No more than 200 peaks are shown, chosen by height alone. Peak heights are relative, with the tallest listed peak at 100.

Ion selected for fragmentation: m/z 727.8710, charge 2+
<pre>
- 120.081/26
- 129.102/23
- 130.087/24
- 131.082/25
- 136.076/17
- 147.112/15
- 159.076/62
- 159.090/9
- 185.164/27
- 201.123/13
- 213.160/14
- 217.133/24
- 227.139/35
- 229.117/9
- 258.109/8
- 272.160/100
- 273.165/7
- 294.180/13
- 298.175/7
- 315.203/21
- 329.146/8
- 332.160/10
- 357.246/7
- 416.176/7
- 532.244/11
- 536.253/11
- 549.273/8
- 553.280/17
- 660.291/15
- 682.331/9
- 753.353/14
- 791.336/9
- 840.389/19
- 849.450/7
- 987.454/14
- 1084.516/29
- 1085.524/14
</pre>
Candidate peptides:
* SALVPFSAEQMFK - very high
Modifications: none
Molecular formula: C67H103N15O19S
Monoisotopic mass: 1453.7275 Da
Bonds covered: 9 of 12
Protein: Coenzyme Q-binding protein COQ10 START domain-containing protein (PMI1905, B4F064)
Measured neutral mass: 1453.727 Da
Peak annotations: {"120.081": "Imm-F", "129.102": "y1-18", "130.087": "y1-17", "131.082": "a2", "147.112": "y1", "159.076": "b2", "185.164": "int. LV-28", "213.160": "int. LV", "258.109": "int. EQ", "272.160": "b3", "273.165": "b3 13C", "294.180": "y2", "329.146": "int. AEQ", "332.160": "int. PFS", "416.176": "int. SAEQ", "536.253": "y4-17", "553.280": "y4", "753.353": "y6", "840.389": "y7", "987.454": "y8", "1084.516": "y9", "1085.524": "y9 13C"}

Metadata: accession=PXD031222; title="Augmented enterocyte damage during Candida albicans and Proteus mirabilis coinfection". Organisms in this study: Candida albicans and Proteus mirabilis HI4320. Experimental condition: strain: HI4320; medium: KBM cell culture medium; treatment: none (unconditioned medium); time: 5 h. Peptides were generated by digestion with trypsin. Mass spectrometer used: Q Exactive HF.